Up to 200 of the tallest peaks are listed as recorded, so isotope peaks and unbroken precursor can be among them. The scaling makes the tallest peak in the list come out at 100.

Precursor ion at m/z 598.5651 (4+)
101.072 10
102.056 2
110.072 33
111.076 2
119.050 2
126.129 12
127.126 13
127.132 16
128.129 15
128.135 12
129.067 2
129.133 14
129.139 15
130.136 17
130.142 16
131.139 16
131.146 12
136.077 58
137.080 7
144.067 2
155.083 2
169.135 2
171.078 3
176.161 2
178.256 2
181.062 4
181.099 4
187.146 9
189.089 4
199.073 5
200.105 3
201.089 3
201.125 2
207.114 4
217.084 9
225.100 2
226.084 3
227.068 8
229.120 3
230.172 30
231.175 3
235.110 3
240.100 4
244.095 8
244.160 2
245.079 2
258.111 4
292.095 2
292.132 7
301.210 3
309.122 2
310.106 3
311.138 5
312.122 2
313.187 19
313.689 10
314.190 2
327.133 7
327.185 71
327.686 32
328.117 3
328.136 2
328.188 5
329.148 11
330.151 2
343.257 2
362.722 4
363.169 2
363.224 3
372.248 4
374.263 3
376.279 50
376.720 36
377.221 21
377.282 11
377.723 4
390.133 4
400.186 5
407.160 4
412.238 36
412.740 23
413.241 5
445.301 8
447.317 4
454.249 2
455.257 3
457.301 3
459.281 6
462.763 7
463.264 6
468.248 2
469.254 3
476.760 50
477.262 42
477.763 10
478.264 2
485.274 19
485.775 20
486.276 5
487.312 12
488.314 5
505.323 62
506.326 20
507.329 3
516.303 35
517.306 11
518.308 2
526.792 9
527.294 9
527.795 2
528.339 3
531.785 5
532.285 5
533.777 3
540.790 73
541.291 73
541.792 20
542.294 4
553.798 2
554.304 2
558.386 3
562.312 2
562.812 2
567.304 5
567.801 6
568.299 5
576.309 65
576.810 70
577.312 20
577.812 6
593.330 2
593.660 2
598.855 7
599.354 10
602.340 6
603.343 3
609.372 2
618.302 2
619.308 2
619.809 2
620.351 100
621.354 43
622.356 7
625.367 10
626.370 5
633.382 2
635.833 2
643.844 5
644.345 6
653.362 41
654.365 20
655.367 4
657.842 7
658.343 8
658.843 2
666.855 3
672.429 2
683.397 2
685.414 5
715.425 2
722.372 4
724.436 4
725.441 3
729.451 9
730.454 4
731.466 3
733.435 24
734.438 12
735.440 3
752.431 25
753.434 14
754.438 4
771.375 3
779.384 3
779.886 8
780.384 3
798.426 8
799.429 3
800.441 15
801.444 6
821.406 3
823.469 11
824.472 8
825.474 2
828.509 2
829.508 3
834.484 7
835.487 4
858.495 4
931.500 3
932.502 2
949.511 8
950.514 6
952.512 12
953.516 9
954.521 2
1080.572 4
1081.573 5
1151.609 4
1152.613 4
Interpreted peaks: 101.072 (imm. Q); 102.056 (imm. E); 110.072 (imm. H); 111.076 (imm. H M+1); 126.129 (reporter); 127.126 (reporter); 127.132 (reporter); 128.129 (reporter); 128.135 (reporter); 129.133 (reporter); 129.139 (reporter); 130.136 (reporter); 130.142 (reporter); 131.139 (reporter); 131.146 (reporter); 136.077 (imm. Y); 137.080 (imm. Y M+1); 189.089 (int. DT-CO); 199.073 (int. DT-H2O); 200.105 (int. QA); 201.089 (int. AE); 201.125 (int. LD-CO); 207.114 (int. AY-CO); 217.084 (int. DT); 227.068 (int. DE-H2O); 229.120 (int. LD); 230.172 (whole tag); 231.175 (whole tag M+1); 235.110 (int. AY); 240.100 (int. EQ-H2O); 244.095 (int. QD); 244.160 (y2-H2O++); 245.079 (int. DE); 258.111 (int. EQ); 292.132 (int. YQ); 301.210 (b1); 311.138 (int. AEQ-H2O); 327.185 (b5++); 327.686 (b5++ M+1); 328.188 (b5++ M+2); 329.148 (int. AEQ); 330.151 (int. AEQ M+1); 363.169 (int. QAY); 372.248 (b2); 376.279 (y1); 376.720 (b6++); 377.221 (b6++ M+1); 377.282 (y1 M+1); 377.723 (b6++ M+2); 400.186 (int. AEQA); 407.160 (int. YQD); 412.238 (b7++); 412.740 (b7++ M+1); 413.241 (b7++ M+2); 459.281 (b3); 476.760 (b8++); 477.262 (b8++ M+1); 477.763 (b8++ M+2); 478.264 (b8++ M+3); 487.312 (y2-H2O); 488.314 (y2-H2O M+1); 505.323 (y2); 506.326 (y2 M+1); 507.329 (y2 M+2); 516.303 (b4); 517.306 (b4 M+1); 518.308 (b4 M+2); 531.785 (b9-H2O++); 532.285 (b9-H2O++ M+1); 540.790 (b9++); 541.291 (b9++ M+1); 541.792 (b9++ M+2); 542.294 (b9++ M+3); 567.304 (b10-H2O++); 567.801 (b10-NH3++); 568.299 (b10-NH3++ M+1); 576.309 (b10++); 576.810 (b10++ M+1); 577.312 (b10++ M+2); 577.812 (b10++ M+3); 602.340 (y3-H2O); 603.343 (y3-H2O M+1); 620.351 (y3); 621.354 (y3 M+1); 622.356 (y3 M+2); 625.367 (a5); 626.370 (a5 M+1); 653.362 (b5); 654.365 (b5 M+1); 655.367 (b5 M+2); 657.842 (b11++); 658.343 (b11++ M+1); 658.843 (b11++ M+2); 715.425 (y4-H2O); 724.436 (a6); 725.441 (a6 M+1); 733.435 (y4); 734.438 (y4 M+1); 735.440 (y4 M+2); 752.431 (b6); 753.434 (b6 M+1); 754.438 (b6 M+2); 779.384 (b13++); 823.469 (b7); 824.472 (b7 M+1); 825.474 (b7 M+2); 834.484 (y5); 835.487 (y5 M+1); 931.500 (y6-H2O); 932.502 (y6-H2O M+1); 949.511 (y6); 950.514 (y6 M+1); 952.512 (b8); 953.516 (b8 M+1); 954.521 (b8 M+2); 1080.572 (b9); 1081.573 (b9 M+1); 1151.609 (b10); 1152.613 (b10 M+1)
Suggested sequence: (tmt)-AASGHVAEQAYQDTLDEK(tmt)
Estimated confidence: confident
Precursor error: +8.1 ppm
Matched intensity: 83%
Species: Desulfitobacterium hafniense
Termini: one end was not made by the enzyme

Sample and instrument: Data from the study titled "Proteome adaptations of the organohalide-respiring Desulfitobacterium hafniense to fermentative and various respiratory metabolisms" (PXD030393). The biological source of the sample is Desulfitobacterium hafniense DCB-2. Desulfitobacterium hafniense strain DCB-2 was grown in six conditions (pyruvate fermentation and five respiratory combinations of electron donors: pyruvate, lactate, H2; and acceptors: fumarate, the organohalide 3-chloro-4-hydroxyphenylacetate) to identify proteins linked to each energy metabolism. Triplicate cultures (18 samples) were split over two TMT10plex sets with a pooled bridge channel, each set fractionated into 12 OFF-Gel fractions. Sample details: strain: DCB-2; material: cells; extract: OFF-Gel peptide fraction; fraction: 02. Cleavage enzyme: trypsin. Measured on Orbitrap Fusion Lumos (HCD).